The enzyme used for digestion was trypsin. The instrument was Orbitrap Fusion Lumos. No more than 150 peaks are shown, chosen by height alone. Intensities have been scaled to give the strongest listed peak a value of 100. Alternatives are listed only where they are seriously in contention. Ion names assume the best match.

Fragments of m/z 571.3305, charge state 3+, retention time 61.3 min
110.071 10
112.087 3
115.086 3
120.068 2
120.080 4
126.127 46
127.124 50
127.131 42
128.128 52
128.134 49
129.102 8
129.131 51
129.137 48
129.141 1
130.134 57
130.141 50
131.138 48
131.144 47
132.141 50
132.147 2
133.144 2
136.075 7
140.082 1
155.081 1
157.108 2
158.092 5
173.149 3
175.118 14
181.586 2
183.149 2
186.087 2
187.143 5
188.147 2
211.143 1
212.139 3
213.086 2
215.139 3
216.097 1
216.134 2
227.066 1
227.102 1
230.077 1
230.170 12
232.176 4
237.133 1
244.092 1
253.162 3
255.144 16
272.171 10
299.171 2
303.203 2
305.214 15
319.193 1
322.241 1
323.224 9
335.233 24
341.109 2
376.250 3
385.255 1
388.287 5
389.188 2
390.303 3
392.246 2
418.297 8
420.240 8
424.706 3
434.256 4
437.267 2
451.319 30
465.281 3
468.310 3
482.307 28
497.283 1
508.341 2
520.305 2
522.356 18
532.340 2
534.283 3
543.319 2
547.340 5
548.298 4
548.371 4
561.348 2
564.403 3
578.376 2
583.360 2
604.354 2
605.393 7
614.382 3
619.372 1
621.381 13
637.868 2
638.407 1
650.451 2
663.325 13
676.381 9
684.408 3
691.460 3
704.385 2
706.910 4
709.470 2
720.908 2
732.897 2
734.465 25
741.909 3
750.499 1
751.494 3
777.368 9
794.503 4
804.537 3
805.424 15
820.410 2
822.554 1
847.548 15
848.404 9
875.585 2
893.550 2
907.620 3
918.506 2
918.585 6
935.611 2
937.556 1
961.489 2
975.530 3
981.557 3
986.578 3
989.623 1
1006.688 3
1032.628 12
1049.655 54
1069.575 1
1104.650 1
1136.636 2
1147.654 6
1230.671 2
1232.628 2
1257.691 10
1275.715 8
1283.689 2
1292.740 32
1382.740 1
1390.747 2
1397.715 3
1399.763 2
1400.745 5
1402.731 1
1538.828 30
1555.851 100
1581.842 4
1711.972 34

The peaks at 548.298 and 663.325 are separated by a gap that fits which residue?
The gap is 115.027, which matches aspartate (D), residue mass 115.027.

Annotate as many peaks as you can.
175.118 [y1+ +R]; 272.171 [y2+ +P]; 385.255 [y3+ +L]; 482.307 [y4+ +P]; 638.407 [y5+ +R]; 751.494 [y6+ +I]; 376.250 [y6++]; 935.611 [y8+ +AI]; 468.310 [y8++]; 1049.655 [y9+ +N]; 1292.740 [y11+ +QD]; 420.240 [b1+ +(tmtpro)-D]; 548.298 [b2+ +Q]; 663.325 [b3+ +D]; 777.368 [b4+ +N]; 848.404 [b5+ +A]; 961.489 [b6+ +I]; 1230.671 [b8+ +IR]; 720.908 [b10++ +PL]; 157.108 [y1-H2O+]; 158.092 [y1-NH3+]; 255.144 [y2-NH3+]; 465.281 [y4-NH3+]; 621.381 [y5-NH3+]; 734.465 [y6-NH3+]; 847.548 [y7-NH3+]; 918.585 [y8-NH3+]; 1032.628 [y9-NH3+]; 1147.654 [y10-NH3+]; 1275.715 [y11-NH3+]; 637.868 [y11-H2O++]; 392.246 [a1+]; 520.305 [a2+]; 820.410 [a5+]; 1711.972 [precursor+]; 299.171 [internal NAI]; 112.087 [immonium R-NH3]; 305.214 [cleaved tag]; 126.127 [tag reporter]; 127.124 [tag reporter]; 127.131 [tag reporter]; 128.128 [tag reporter]; 128.134 [tag reporter]; 129.131 [tag reporter]; 129.137 [tag reporter]; 129.141 [tag reporter]; 130.134 [tag reporter]; 130.141 [tag reporter]; 131.138 [tag reporter]; 131.144 [tag reporter]; 132.141 [tag reporter]; 132.147 [tag reporter]; 133.144 [tag reporter]

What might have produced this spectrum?
(tmtpro)-DQDNAIIRPLPR
Estimated probability: 0.99

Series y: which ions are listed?
y1, y2, y3, y4, y5, y6, y8, y9 and y11.